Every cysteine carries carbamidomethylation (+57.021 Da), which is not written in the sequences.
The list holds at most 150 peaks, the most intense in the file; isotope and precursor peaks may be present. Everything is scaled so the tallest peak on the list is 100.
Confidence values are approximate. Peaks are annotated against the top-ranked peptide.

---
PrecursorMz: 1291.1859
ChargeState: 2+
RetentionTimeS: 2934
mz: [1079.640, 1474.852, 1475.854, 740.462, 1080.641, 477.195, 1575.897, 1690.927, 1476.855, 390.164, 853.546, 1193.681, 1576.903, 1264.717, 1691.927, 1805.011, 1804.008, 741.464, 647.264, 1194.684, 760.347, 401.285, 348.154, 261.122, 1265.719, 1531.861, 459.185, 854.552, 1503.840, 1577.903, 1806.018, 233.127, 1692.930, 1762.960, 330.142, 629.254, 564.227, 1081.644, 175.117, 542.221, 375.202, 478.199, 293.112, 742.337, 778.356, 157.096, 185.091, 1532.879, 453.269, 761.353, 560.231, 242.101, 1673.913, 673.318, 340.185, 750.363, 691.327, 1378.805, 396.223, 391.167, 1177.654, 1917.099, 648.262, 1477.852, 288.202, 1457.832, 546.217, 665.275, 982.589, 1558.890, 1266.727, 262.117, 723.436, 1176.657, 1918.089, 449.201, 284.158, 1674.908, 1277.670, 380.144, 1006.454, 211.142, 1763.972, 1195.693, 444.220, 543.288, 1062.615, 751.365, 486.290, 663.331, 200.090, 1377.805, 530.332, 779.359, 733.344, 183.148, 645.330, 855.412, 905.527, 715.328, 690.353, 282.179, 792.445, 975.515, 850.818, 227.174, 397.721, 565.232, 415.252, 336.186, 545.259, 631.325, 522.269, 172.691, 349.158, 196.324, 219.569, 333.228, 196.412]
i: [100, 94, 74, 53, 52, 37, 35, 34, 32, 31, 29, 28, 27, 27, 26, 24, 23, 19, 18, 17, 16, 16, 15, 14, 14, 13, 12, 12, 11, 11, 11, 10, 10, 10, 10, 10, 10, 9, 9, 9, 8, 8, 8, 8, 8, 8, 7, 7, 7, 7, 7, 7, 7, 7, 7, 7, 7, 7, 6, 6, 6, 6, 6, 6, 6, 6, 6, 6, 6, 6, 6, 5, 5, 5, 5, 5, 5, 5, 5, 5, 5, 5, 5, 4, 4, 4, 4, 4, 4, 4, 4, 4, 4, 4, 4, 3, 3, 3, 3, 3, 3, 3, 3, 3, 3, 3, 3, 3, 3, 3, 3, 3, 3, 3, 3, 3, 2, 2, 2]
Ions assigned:
157.096,a2
175.117,y1
183.148,int(PI-28)
185.091,b2
211.142,int(PI)
227.174,int(LL)
233.127,int(PY-28)
261.122,int(PY)
282.179,int(PIA)
288.202,y2
293.112,int(YE)
330.142,b3-18
340.185,int(PEL)
348.154,b3
349.158,b3 13C
380.144,int(YES)
390.164,int(PYE)
391.167,int(PYE) 13C
396.223,int(PIAN)
401.285,y3
415.252,int(STLL)
449.201,a4
453.269,int(ELPL)
459.185,b4-18
477.195,b4
478.199,b4 13C
530.332,y4
546.217,b5-18
564.227,b5
565.232,b5 13C
647.264,b6-18
648.262,b6-18 13C
665.275,b6
691.327,int(PYESTL)
723.436,y6-17
740.462,y6
741.464,y6 13C
750.363,a7
751.365,a7 13C
760.347,b7-18
761.353,b7-18 13C
778.356,b7
779.359,b7 13C
853.546,y7
854.552,y7 13C
982.589,y8
1062.615,y9-17
1079.640,y9
1080.641,y9 13C
1081.644,y9 13C2
1176.657,y10-17
1177.654,y10-17 13C
1193.681,y10
1194.684,y10 13C
1195.693,y10 13C2
1264.717,y11
1265.719,y11 13C
1266.727,y11 13C2
1377.805,y12
1378.805,y12 13C
1457.832,y13-17
1474.852,y13
1475.854,y13 13C
1476.855,y13 13C2
1477.852,y13 13C3
1575.897,y14
1576.903,y14 13C
1577.903,y14 13C2
1673.913,y15-17
1674.908,y15-17 13C
1690.927,y15
1691.927,y15 13C
1692.930,y15 13C2
1804.008,y16
1805.011,y16 13C
1806.018,y16 13C2
1917.099,y17
1918.089,y17 13C
Assignment: SPYESTLLN(deam)TPIANPELPLEIIR
Match confidence: 99%
Chemical formula: C117H189N27O38
Monoisotopic mass: 2580.3687 Da
Mass error: -4.4 ppm
Intensity explained: 85%
Cleavages seen: 20 of 22
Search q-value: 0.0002
Measured neutral mass: 2580.357 Da
Order not fixed by the main ion series: S1-P2, P18-L19

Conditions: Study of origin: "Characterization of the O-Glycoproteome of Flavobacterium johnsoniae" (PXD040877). This one is from Flavobacterium johnsoniae UW101. Sample details: strain: UW101; material: soluble fraction; extract: SDS-PAGE gel bands, trypsin digest. Digested with trypsin. Acquisition instrument: Orbitrap Fusion Lumos.